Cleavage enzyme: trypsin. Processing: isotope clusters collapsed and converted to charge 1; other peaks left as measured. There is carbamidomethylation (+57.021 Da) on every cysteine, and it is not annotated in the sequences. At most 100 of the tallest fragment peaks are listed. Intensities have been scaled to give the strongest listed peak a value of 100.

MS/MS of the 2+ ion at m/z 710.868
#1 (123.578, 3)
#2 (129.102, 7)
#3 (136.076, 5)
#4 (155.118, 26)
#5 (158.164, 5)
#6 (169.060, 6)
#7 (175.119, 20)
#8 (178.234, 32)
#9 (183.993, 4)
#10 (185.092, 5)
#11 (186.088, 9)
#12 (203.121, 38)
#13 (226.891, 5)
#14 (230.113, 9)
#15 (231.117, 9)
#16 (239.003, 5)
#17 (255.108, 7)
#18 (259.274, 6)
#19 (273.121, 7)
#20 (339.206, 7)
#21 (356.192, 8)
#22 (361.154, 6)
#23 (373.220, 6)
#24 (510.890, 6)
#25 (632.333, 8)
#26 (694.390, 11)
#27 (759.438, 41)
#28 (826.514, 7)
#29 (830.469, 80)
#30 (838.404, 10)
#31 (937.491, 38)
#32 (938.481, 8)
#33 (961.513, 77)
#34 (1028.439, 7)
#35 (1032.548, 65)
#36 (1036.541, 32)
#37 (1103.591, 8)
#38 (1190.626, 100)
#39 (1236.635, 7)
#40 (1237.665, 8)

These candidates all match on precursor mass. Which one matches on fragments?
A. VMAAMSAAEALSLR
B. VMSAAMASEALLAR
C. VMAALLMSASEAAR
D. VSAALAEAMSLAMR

VMSAAMASEALLAR, listed as B. The number of matched b and y ions is 5 for A, 8 for B, 3 for C and 1 for D.

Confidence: confident
Fragment ions: 175.119 = y1, 759.438 = y7, 830.469 = y8, 961.513 = y9, 1032.548 = y10, 1103.591 = y11, 1190.626 = y12, 231.117 = b2, 203.121 = a2, 230.113 = int(SAA), 361.154 = int(MSAA)